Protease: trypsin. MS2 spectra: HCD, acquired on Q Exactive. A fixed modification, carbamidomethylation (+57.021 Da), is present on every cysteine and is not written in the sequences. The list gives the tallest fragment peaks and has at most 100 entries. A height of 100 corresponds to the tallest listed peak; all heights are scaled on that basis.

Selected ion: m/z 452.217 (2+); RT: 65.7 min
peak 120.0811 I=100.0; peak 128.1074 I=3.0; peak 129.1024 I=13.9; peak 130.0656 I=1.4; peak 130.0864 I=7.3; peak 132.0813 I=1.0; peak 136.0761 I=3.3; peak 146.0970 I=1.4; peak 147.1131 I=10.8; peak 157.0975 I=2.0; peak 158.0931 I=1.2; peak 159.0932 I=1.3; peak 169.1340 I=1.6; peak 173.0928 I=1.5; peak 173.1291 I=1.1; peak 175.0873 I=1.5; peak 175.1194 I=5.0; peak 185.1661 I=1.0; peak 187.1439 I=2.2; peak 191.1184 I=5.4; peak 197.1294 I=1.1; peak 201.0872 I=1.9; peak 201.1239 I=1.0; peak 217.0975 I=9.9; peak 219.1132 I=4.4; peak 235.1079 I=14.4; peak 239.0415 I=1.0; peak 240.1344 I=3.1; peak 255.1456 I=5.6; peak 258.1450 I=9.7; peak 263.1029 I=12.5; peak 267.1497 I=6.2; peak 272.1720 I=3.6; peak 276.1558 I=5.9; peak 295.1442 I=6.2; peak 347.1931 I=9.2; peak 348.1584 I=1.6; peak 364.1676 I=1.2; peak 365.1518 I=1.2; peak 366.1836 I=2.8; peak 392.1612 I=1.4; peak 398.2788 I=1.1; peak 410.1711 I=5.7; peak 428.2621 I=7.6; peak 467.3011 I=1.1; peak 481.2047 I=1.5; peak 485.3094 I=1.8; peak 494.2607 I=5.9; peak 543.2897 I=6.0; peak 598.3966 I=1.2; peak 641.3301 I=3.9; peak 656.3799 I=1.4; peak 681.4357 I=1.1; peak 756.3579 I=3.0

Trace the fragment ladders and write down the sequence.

Neutral mass 902.419 Da (precursor m/z 452.217, 2+).

y ladder, starting at 19.018 for water plus a proton, read from the C-terminus:
y1 147.1131: +128.0953 = K
y2 276.1558: +129.0427 = E
y3 347.1931: +71.0373 = A
y4 494.2607: +147.0676 = F
y5 641.3301: +147.0694 = F
y6 756.3579: +115.0278 = D
What is left from the last y ion to MH+: 147.07 = F

In the b series, reading runs from the N-terminus and begins at a proton (1.007):
b2 263.1029: +262.0956 = maybe D + F, or M + M; order not shown
b3 410.1711: +147.0682 = F

Record: peptide FDFFAEK, matched; mass 902.417 Da, calculated.

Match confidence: near certain
Assignments:
120.08: imm F
129.10: y1-H2O+
130.09: y1-NH3+
147.11: y1+
173.09: AE-CO internal
191.12: FA-CO internal
201.09: AE internal
219.11: FA internal
235.11: a2+
258.15: y2-H2O+
263.10: b2+
267.15: FF-CO internal
276.16: y2+
295.14: FF internal
347.19: y3+
348.16: FAE internal
366.18: FFA internal
392.16: b3-H2O+
410.17: b3+
494.26: y4+
641.33: y5+
756.36: y6+